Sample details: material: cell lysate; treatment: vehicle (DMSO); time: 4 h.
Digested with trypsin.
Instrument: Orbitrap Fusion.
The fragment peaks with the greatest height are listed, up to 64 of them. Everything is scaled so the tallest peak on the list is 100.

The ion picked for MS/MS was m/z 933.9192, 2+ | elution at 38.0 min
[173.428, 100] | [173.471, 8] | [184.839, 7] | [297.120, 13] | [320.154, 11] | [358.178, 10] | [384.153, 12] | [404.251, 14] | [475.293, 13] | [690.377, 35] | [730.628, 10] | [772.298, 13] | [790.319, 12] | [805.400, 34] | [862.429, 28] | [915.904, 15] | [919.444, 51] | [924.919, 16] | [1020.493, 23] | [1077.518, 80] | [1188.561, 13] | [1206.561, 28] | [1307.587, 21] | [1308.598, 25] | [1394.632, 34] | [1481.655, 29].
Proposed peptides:
* AEGGASSTEGTGGN[Deamidated]GGTATGVK (confidence 98%)
Chemical formula: C72H119N23O35; Theoretical neutral mass: 1865.8239 Da; From protein: Cohesin domain protein (CLOSTASPAR_03189, C0D1Q0); Position in protein: 239-260; Species: [Clostridium] asparagiforme; Measured neutral mass: 1865.824 Da; Residues whose order the peaks leave open: A1-A5, G15-T17, T19-K22
Peak annotations: 297.12 b4-H2O | 404.25 y4 | 475.29 y5 | 690.38 y8 | 772.30 b9-H2O | 790.32 b9 | 805.40 y9 | 862.43 y10 | 919.44 y11 | 924.92 precursor-H2O 2+ | 1020.49 y12 | 1077.52 y13 | 1188.56 y14-H2O | 1206.56 y14 | 1307.59 y15 | 1308.60 y15 iso1 | 1394.63 y16 | 1481.66 y17